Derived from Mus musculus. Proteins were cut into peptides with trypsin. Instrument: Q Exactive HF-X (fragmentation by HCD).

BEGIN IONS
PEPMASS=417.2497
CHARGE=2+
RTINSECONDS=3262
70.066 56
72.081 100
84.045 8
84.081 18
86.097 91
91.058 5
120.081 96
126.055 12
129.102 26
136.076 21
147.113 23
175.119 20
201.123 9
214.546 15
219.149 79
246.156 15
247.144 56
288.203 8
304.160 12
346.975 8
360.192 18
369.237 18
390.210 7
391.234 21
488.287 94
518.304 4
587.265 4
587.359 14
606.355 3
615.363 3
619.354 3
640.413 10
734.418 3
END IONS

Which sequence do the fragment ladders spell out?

Converting the precursor at m/z 417.2497 (2+) to neutral mass gives 832.485 Da.

y ladder as read from the C-terminus, with water plus a proton (19.018) as the base:
y1 147.113: +128.095 = K
y3 391.234: +244.121 = a gap that could be F + P, or L/I + M
y4 488.287: +97.053 = P
y5 587.359: +99.072 = V
y6 734.418: +147.059 = F
From the end of the y ladder to the whole peptide (MH+): 99.07 = V

These steps get as far as VFVP{244.121}K, leaving the gaps open.

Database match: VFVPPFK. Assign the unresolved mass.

- PF: calculated 244.121, observed 244.121
Total: 832.485 Da calculated, 832.485 Da from the precursor.

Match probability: 99%
Peak identities: 72.081 -> Imm-V, 120.081 -> Imm-F, 488.287 -> y_4, 219.149 -> a_2, 247.144 -> b_2, 70.066 -> Imm-P, 129.102 -> y_1-H2O, 147.113 -> y_1, 391.234 -> y_3, 84.081 -> Imm-K-NH3, 587.359 -> y_5, 734.418 -> y_6